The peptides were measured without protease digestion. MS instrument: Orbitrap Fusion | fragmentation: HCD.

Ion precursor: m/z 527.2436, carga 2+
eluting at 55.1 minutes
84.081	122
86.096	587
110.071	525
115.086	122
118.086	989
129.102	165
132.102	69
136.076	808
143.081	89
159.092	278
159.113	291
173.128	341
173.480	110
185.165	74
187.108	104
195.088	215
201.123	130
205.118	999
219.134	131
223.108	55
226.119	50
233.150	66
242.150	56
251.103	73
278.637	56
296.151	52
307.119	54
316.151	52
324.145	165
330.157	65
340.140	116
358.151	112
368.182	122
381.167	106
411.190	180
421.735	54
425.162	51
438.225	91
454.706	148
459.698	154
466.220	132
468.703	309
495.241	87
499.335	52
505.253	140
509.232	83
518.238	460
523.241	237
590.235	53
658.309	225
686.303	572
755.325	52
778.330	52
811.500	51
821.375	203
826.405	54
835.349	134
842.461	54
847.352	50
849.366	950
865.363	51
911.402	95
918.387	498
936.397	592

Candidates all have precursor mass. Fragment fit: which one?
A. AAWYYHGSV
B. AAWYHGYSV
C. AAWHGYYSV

It's C: AAWHGYYSV. Matching b and y ions: 7 for A, 9 for B and 11 for C.

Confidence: 99%
Fragment matches:
Imm-H	110.071
a2	115.086
y1	118.086
Imm-Y	136.076
b2	143.081
Imm-W	159.092
y2-H2O	187.108
int HG	195.088
y2	205.118
int YS-CO	223.108
int YS	251.103
int WH-CO	296.151
int WH	324.145
int HGY	358.151
y3	368.182
int WHG	381.167
a4	438.225
b8-H2O^2	459.698
b4	466.220
b8^2	468.703
prec-H2O^2	518.238
b5	523.241
a6	658.309
b6	686.303
a7	821.375
b7	849.366
y7	911.402
b8-H2O	918.387
b8	936.397